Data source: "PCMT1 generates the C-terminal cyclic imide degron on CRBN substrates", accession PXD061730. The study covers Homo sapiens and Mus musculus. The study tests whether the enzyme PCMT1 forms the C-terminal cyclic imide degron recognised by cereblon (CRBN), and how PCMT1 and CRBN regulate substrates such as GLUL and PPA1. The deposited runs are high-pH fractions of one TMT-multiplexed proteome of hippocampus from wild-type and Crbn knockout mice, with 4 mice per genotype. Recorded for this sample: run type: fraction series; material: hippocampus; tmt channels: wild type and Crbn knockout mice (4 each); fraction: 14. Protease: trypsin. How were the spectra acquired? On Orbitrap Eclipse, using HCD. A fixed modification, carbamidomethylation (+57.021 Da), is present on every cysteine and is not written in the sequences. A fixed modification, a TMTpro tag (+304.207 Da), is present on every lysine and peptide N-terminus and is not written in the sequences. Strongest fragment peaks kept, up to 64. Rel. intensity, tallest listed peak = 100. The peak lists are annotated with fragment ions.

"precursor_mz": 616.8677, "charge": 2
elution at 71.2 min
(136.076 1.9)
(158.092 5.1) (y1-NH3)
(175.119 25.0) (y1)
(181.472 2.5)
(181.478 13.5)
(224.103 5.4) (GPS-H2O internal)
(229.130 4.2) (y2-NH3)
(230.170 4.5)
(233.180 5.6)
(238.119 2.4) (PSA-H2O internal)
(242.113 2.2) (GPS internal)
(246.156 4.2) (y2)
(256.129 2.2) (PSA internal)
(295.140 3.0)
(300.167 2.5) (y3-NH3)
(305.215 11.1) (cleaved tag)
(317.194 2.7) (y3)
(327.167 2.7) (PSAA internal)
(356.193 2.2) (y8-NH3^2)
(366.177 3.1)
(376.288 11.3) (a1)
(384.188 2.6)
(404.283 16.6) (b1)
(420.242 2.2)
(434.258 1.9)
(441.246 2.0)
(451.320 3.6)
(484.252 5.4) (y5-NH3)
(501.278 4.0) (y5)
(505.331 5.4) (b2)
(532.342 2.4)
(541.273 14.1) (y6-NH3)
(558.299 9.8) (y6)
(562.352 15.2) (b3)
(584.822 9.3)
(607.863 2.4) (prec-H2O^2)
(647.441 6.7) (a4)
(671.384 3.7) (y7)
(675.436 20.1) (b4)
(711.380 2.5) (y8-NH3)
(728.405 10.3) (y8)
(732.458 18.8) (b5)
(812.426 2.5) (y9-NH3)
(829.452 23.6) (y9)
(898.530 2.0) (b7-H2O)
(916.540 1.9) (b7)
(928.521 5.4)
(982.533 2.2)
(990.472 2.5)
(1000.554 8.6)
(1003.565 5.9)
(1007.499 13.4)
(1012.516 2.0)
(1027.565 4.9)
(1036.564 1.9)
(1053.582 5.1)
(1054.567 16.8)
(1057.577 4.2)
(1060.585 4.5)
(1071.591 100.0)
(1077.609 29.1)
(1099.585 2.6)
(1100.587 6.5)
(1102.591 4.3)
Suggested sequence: VTGIGPSAAR
Est. probability: 0.99
Modified residues: only the fixed ones; Chemical formula: C47[13C]7H94N14[15N]2O16; Calculated mass: 1231.7209 Da; Precursor mass error: -0.1 ppm; Explained intensity: 47%; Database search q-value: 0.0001; Protein match: DNA polymerase beta (Polb, Q8K409); Protein positions: 103-112; Protein's organism: Mus musculus; Neutral mass: 1231.721 Da; Order not fixed by the main ion series: P6-S7